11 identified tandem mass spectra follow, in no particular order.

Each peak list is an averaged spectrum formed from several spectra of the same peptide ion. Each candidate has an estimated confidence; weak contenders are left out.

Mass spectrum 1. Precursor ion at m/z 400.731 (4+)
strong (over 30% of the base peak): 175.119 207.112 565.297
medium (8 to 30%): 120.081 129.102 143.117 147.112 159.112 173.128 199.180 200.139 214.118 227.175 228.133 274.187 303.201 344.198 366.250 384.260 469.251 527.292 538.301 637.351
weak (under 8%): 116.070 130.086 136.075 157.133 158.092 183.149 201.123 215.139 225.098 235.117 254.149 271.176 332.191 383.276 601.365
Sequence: KFYVVVNIAPHNAK
Confidence: good
Lower-ranked matches: none
Marked peaks:
120.081  immonium F
129.102  y1-H2O
130.086  y1-NH3
136.075  immonium Y
147.112  y1
200.139  y2-H2O
201.123  y2-NH3
332.191  y3
469.251  y4
538.301  b4

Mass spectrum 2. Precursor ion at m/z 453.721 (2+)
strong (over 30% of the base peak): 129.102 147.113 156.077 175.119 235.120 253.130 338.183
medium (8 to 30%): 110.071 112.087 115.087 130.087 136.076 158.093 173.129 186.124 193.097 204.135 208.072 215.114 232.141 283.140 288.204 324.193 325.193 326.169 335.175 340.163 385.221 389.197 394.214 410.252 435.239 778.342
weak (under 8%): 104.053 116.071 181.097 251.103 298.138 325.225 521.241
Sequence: KEQADMGK
Confidence: good
Lower-ranked matches: none
Marked peaks:
104.053  immonium M
129.102  y1-H2O
130.087  y1-NH3
147.113  y1
186.124  y2-H2O
204.135  y2
335.175  y3
521.241  y5
778.342  y7

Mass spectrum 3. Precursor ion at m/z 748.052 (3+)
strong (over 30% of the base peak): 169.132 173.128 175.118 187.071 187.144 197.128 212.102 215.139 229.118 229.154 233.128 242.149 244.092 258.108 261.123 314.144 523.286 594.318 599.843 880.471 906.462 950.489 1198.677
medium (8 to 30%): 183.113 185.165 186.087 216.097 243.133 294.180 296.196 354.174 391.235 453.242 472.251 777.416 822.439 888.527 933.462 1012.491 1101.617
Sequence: ITVFAAASLTN(deam)AMQDIATQFK
Confidence: good
Lower-ranked matches: none
Marked peaks:
187.144  a2
197.128  b2-H2O
215.139  b2
294.180  y2
296.196  b3-H2O
523.286  y4
594.318  y5
822.439  y7
933.462  y8-NH3
950.489  y8

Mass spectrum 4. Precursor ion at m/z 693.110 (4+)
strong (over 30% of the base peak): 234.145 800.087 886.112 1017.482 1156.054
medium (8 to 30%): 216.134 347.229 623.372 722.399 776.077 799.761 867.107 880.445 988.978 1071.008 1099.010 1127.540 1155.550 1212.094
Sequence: IGSDAYNQGLSERRAQSVVDYLISK
Confidence: good
Lower-ranked matches: none
Marked peaks:
216.134  y2-H2O
234.145  y2
347.229  y3
623.372  y5
776.077  y20+++
799.761  y21+++
800.087  y21+++ M+1
867.107  y23+++
886.112  y24+++
1155.550  b21++
1156.054  b21++ M+1
1212.094  b22++

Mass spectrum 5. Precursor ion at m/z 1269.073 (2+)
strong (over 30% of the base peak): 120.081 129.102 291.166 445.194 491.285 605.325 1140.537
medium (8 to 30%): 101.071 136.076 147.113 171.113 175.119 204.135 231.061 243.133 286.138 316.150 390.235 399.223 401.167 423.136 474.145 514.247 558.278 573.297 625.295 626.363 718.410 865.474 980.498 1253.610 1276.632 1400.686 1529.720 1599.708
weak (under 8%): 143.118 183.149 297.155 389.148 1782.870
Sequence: IGIDDQ(deam)DSYEFLC(cam)DFINTVSGK
Confidence: firm
Lower-ranked matches: none
Marked peaks:
120.081  immonium F
129.102  y1-H2O
136.076  immonium Y
143.118  a2
147.113  y1
171.113  b2
204.135  y2
231.061  int DD
286.138  int GID
291.166  y3
389.148  int LC(cam)D
390.235  y4
399.223  b4
401.167  int GIDD
423.136  int C(cam)DF
491.285  y5
514.247  b5
605.325  y6
718.410  y7
865.474  y8
980.498  y9
1140.537  y10
1253.610  y11
1400.686  y12
1529.720  y13

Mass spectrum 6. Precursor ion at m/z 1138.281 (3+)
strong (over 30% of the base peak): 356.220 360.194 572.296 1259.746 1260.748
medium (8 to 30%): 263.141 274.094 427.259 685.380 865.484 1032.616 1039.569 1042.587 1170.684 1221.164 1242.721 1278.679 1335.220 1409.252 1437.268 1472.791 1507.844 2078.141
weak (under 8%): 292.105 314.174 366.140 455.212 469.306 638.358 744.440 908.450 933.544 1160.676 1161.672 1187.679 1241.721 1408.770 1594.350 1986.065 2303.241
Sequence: ILELAGFLDSYIPEPERAIDKPFLLPIEDV
Confidence: good
Lower-ranked matches: none
Marked peaks:
314.174  int ELA
356.220  b3
427.259  int LELA
455.212  int PIED
469.306  b4
572.296  y5
685.380  y6
744.440  b7
1039.569  y18++
1042.587  y9
1170.684  y10
1221.164  y21++
1278.679  y22++
1335.220  y23++
1408.770  y24++
1409.252  y24++ M+1
1437.268  y25++
1472.791  y26++
2078.141  y18

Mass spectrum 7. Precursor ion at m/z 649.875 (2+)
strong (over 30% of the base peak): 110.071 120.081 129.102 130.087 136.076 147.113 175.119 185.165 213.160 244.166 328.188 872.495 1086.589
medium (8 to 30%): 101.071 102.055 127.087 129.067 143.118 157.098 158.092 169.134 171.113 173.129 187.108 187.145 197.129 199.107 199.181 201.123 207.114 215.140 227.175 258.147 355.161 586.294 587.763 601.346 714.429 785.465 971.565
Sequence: IVDVSALQAINR
Confidence: firm
Lower-ranked matches: none
Marked peaks:
101.071  immonium Q
158.092  y1-NH3
175.119  y1
185.165  a2
213.160  b2
258.147  int VSA
328.188  b3
601.346  y5
714.429  y6
785.465  y7
872.495  y8
971.565  y9
1086.589  y10

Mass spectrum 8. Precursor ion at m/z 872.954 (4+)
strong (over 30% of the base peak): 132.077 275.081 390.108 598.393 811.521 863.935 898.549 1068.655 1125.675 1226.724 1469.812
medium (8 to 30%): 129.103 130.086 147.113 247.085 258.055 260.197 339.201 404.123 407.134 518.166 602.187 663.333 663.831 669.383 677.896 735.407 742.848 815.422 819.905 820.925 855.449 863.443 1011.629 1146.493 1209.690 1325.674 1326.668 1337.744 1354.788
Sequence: IATNTTLDRSLVQGM(ox)KNC(cam)DQTGGLSGRPLQLK
Confidence: good
Lower-ranked matches: none
Marked peaks:
129.103  y1-H2O
130.086  y1-NH3
147.113  y1
247.085  int NC(cam)-CO
260.197  y2
275.081  int NC(cam)
339.201  int PLQ
390.108  int NC(cam)D
404.123  int C(cam)DQ
518.166  int NC(cam)DQ
598.393  y5
669.383  y13-NH3++
677.896  y13++
735.407  y14++
811.521  y7
815.422  y15++
863.443  y16-H2O++
863.935  y16-NH3++
898.549  y8
1011.629  y9
1068.655  y10
1125.675  y11
1209.690  y12-NH3
1226.724  y12
1354.788  y13
1469.812  y14

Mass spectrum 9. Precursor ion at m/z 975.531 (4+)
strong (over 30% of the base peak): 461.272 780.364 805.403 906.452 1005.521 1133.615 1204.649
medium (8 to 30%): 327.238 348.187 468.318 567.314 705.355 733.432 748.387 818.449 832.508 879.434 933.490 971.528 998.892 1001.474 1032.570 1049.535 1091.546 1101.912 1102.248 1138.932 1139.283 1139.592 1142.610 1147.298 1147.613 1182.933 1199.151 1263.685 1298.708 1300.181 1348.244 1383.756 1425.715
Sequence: IAAVLQHVNSNYDIDLFRTLIQAVAKVTGATDLSNK
Confidence: good
Lower-ranked matches: none
Marked peaks:
348.187  y3
461.272  y4
468.318  b5
567.314  y11++
733.432  b7
748.387  y7
805.403  y8
832.508  b8
906.452  y9
1005.521  y10
1101.912  y30+++
1102.248  y30+++ M+1
1133.615  y11
1142.610  b20++
1147.613  b11
1199.151  b21++
1204.649  y12
1298.708  b23++
1348.244  b24++
1383.756  b25++
1425.715  b13

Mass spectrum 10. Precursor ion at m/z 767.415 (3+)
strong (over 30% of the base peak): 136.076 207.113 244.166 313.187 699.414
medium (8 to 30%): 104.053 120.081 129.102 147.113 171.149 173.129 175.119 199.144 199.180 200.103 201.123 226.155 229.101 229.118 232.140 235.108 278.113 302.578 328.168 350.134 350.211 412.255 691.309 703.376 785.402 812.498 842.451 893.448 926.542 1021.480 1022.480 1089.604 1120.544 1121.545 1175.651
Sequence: IIDSADGLPMVVYNIPALSGVR
Confidence: good
Lower-ranked matches: none
Marked peaks:
104.053  immonium M
136.076  immonium Y
175.119  y1
199.180  a2
328.168  int PMV
350.211  y7++
699.414  y7
785.402  b8
812.498  y8
926.542  y9
1089.604  y10

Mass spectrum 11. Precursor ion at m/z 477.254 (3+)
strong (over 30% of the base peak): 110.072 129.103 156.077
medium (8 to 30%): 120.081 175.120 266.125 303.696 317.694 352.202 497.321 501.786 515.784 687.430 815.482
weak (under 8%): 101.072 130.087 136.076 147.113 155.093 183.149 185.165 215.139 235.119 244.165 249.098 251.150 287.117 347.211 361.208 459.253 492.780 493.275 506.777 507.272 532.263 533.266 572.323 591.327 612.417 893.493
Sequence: IRLNHSATHLMH
Confidence: firm
Lower-ranked matches: none
Marked peaks:
110.072  immonium H
156.077  y1
251.150  int HL
287.117  y2
317.694  b5++
352.202  b6-H2O++
361.208  b6++
497.321  b4
506.777  b9-H2O++
507.272  b9-NH3++
515.784  b9++
572.323  b10++
893.493  b8

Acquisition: The sample analysed here came from Escherichia coli. MS2 fragmentation method: HCD.